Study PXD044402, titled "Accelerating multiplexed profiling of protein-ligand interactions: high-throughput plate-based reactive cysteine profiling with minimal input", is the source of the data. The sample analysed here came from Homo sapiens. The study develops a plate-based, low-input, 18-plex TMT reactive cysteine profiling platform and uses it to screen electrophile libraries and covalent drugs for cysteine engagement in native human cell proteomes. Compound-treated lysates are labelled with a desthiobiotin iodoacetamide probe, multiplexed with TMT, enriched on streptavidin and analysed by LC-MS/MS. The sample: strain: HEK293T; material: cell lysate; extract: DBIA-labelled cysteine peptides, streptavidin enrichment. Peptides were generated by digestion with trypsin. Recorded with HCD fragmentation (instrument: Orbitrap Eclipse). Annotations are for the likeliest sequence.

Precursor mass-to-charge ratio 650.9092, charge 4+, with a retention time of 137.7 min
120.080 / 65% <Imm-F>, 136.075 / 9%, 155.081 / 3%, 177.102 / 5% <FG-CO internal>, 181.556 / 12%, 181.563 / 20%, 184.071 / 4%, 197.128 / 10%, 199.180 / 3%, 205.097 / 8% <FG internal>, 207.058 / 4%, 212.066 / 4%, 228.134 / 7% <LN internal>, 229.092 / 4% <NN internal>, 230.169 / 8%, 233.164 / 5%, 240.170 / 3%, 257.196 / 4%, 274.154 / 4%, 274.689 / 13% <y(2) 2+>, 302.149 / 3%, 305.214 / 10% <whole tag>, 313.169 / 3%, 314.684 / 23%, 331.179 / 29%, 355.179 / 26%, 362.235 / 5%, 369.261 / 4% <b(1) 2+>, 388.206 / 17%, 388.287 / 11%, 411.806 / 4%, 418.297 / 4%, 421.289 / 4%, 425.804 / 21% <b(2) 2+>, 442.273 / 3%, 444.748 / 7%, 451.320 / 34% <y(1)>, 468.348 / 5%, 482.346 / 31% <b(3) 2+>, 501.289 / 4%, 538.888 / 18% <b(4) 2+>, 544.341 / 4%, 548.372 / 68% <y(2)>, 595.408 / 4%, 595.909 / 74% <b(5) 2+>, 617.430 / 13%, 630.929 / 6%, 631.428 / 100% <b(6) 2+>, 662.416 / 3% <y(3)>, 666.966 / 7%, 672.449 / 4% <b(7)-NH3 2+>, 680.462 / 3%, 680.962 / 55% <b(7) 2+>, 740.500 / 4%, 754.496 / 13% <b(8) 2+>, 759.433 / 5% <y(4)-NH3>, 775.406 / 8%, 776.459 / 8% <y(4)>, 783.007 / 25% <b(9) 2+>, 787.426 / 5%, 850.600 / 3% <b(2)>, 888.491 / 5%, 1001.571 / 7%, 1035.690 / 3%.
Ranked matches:
* (tmtpro)-K(tmtpro)IILNAVFGFINNPK(tmtpro) - 0.99
Calculated mass: 2599.6036 Da; Share of listed intensity explained: 65%; Backbone bonds with an ion: 13 of 14; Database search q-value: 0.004; Source protein: Torsin-1A (TOR1A, O14656); Position in protein: 77-91; Neutral mass: 2599.608 Da